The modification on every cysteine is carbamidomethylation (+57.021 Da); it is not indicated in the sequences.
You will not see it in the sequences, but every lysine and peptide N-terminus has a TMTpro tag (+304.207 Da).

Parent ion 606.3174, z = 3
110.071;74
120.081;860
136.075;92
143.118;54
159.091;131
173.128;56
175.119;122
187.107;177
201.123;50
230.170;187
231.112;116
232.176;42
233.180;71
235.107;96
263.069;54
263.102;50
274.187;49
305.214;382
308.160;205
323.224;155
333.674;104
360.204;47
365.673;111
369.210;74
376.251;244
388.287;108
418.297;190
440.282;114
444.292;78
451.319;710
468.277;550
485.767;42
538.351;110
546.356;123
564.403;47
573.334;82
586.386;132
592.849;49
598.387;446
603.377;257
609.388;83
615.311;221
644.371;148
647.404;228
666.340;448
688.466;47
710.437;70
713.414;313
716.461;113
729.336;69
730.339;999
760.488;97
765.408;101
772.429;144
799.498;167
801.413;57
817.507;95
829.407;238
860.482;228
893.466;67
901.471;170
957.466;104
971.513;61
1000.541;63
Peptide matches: {"YM(+15.99)DVQFDFK": 0.99}
Formula: C72[13C]14H127N13[15N]4O23S
Monoisotopic mass: 1815.9363 Da
Share of listed intensity explained: 57%
Cleavages seen: 8 of 8
From protein: Unconventional myosin-Ic (MYO1C, O00159)
Protein's organism: Homo sapiens
Observed mass: 1815.930 Da
Residues whose order the peaks leave open: none
Interpreted peaks: 730.339 b3; 120.081 imm(F); 451.319 y1; 468.277 b1; 666.340 b3-CH4SO; 598.387 y2; 305.214 tag ion; 713.414 y3; 829.407 b4; 860.482 y4; 615.311 b2; 440.282 a1; 957.466 b5; 765.408 b4-CH4SO; 235.107 internal FD-CO; 136.075 imm(Y); 893.466 b5-CH4SO; 971.513 y5-NH3; 801.413 a4; 263.069 internal M(+15.99)D; 263.102 internal FD; 485.767 y5-H2O 2+

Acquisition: The sample was obtained from Homo sapiens. Proteolysis was carried out with trypsin. Peptides were fragmented with HCD and the spectra were recorded on Orbitrap Exploris 480.